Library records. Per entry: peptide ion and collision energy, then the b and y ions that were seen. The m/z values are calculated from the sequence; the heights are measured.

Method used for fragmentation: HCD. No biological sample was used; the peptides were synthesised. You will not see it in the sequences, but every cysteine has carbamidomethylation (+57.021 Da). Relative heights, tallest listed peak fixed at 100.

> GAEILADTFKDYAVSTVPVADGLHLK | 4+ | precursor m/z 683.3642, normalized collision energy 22
129.066	39	b2
147.113	1	y1
228.134	1	y6+++
258.108	51	b3
260.197	2	y2
371.193	38	b4
377.216	2	y7++
445.926	5	y13+++
469.605	1	y14+++
475.277	90	y9++
484.277	22	b5
523.959	2	y15+++
524.811	9	y10++
555.314	7	b6
567.361	3	y5
575.335	8	y11++
581.293	5	b11++
618.851	37	y12++
654.023	3	y18+++
662.825	8	b12++
668.385	34	y13++
670.341	6	b7
682.388	5	y6
687.705	3	y19+++
698.343	25	b13++
703.904	16	y14++
726.048	14	y20+++
747.877	11	b14++
749.727	48	y21+++
753.425	7	y7
785.435	2	y15++
787.421	66	y22+++
791.393	4	b15++
824.420	5	b24+++
825.116	34	y23+++
842.949	5	y16++
852.494	3	y8
862.115	4	b25+++
868.130	20	y24+++
918.457	2	b9
949.547	100	y9
1048.615	2	y10
1161.579	6	b11
1324.642	3	b12
1395.679	5	b13

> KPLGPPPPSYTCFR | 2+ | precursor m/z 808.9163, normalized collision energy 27
175.119	15	y1
226.155	29	b2
339.239	31	b3
396.261	56	b4
493.313	15	b5
514.237	13	y8++
562.763	25	y9++
590.366	9	b6
611.290	92	y10++
639.800	24	y11++
744.869	62	y13++
1027.467	44	y8
1124.519	71	y9
1221.572	93	y10
1278.594	100	y11
1391.678	46	y12
1488.730	19	y13

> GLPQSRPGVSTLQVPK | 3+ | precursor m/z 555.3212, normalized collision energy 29
147.113	12	y1
171.113	12	b2
244.166	38	y2
268.166	1	b3
343.234	3	y3
471.293	1	y4
513.303	2	y10++
591.354	1	y11++
634.870	31	y12++
698.899	30	y13++
747.425	100	y14++
772.456	3	y7
1025.599	3	y10

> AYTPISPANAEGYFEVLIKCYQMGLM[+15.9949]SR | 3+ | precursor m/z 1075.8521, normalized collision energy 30
175.119	25	y1
235.108	100	b2
262.151	9	y2
290.150	13	y5++
336.155	62	b3
546.292	14	b5
579.292	10	y5
633.324	20	b6
645.294	23	y10++
710.332	19	y6
730.377	10	b7
807.912	13	y13++
838.391	21	y7
986.494	16	b10
1001.454	18	y8
1027.499	11	y16++
1056.010	14	y17++
1120.531	16	y18++
1156.050	21	y19++
1161.485	37	y9
1248.590	15	y21++
1289.580	40	y10
1297.116	99	y22++
1340.632	50	y23++
1402.664	17	y11
1445.700	23	y25++
1515.748	13	y12